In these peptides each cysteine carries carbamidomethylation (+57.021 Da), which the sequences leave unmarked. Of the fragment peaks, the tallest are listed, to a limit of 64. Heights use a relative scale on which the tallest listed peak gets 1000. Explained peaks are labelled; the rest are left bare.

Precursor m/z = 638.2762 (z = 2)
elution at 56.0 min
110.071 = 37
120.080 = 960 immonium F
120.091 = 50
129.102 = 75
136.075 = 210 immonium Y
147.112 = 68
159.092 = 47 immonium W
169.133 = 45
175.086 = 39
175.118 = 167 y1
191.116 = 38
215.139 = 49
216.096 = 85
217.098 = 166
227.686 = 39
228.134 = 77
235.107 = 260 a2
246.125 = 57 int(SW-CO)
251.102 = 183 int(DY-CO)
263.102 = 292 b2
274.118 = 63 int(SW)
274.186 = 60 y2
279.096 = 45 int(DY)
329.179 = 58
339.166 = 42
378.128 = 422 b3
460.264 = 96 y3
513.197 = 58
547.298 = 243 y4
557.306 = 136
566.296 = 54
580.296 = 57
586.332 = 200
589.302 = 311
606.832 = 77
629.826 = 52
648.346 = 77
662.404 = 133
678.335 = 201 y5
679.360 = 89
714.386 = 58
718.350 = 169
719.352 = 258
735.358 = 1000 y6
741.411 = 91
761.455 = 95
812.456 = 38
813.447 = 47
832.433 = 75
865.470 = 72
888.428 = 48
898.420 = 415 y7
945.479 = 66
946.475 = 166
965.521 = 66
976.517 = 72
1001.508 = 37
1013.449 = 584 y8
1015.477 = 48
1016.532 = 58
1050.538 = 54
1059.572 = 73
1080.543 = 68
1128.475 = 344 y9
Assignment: FDDYGMSWVR (0.99)
Modified residues: none; Theoretical neutral mass: 1274.5390 Da; Matched intensity: 60%; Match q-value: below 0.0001; Neutral mass: 1274.538 Da; Peptide ends: one end was not made by the enzyme

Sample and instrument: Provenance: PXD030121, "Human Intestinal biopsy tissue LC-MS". Sample source (organism): Homo sapiens. Conditions of this sample: material: colon biopsy tissue; clinical group: severe ulcerative colitis; treatment: none (no infliximab history). The digest was prepared with trypsin. The peptide ions were fragmented by HCD; the mass spectrometer was Orbitrap Exploris 480.